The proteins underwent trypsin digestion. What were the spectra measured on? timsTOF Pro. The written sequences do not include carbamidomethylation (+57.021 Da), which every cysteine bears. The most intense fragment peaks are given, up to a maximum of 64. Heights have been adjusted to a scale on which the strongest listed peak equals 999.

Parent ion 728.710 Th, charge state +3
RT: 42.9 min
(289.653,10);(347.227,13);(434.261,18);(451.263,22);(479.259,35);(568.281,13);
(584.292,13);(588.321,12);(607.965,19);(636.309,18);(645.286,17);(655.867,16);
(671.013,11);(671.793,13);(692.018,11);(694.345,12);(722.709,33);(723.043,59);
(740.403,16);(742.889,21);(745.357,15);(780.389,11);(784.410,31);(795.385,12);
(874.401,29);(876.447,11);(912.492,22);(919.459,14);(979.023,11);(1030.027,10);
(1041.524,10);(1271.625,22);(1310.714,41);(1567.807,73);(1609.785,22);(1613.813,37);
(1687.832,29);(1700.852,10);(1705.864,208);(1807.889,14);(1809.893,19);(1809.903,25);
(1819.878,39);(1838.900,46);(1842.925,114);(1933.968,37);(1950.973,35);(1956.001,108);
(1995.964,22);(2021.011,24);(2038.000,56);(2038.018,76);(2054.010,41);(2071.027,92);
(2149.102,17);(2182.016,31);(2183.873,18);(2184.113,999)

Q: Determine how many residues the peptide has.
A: Residue count: 18.

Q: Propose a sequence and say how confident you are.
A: IDLHHEELREPLMHSLSK (99%)

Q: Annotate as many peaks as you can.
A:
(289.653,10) [unassigned];(347.227,13) [y3];(434.261,18) [y4];(451.263,22) [a4];(479.259,35) [b4];(568.281,13) [unassigned];
(584.292,13) [unassigned];(588.321,12) [unassigned];(607.965,19) [unassigned];(636.309,18) [unassigned];(645.286,17) [unassigned];(655.867,16) [y11 2+];
(671.013,11) [unassigned];(671.793,13) [unassigned];(692.018,11) [unassigned];(694.345,12) [unassigned];(722.709,33) [precursor-H2O 3+];(723.043,59) [precursor-NH3 3+];
(740.403,16) [unassigned];(742.889,21) [unassigned];(745.357,15) [b6];(780.389,11) [unassigned];(784.410,31) [unassigned];(795.385,12) [unassigned];
(874.401,29) [b7];(876.447,11) [unassigned];(912.492,22) [y8];(919.459,14) [b15 2+];(979.023,11) [unassigned];(1030.027,10) [unassigned];
(1041.524,10) [y9];(1271.625,22) [unassigned];(1310.714,41) [y11];(1567.807,73) [unassigned];(1609.785,22) [unassigned];(1613.813,37) [b13];
(1687.832,29) [y14-H2O];(1700.852,10) [unassigned];(1705.864,208) [y14];(1807.889,14) [unassigned];(1809.893,19) [unassigned];(1809.903,25) [unassigned];
(1819.878,39) [b15-H2O];(1838.900,46) [unassigned];(1842.925,114) [y15];(1933.968,37) [b16-NH3];(1950.973,35) [b16];(1956.001,108) [y16];
(1995.964,22) [unassigned];(2021.011,24) [b17-NH3];(2038.000,56) [unassigned];(2038.018,76) [b17];(2054.010,41) [y17-NH3];(2071.027,92) [y17];
(2149.102,17) [unassigned];(2182.016,31) [unassigned];(2183.873,18) [unassigned];(2184.113,999) [precursor]

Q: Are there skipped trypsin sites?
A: 1; cleavage was missed after R9.

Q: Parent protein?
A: Kininogen 1 (A0A8C1X0I0, Cyprinus carpio), residues 148 to 165 (shared; other genes: 1).

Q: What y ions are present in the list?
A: y3, y4, y8, y9, y11, y14, y15, y16 and y17.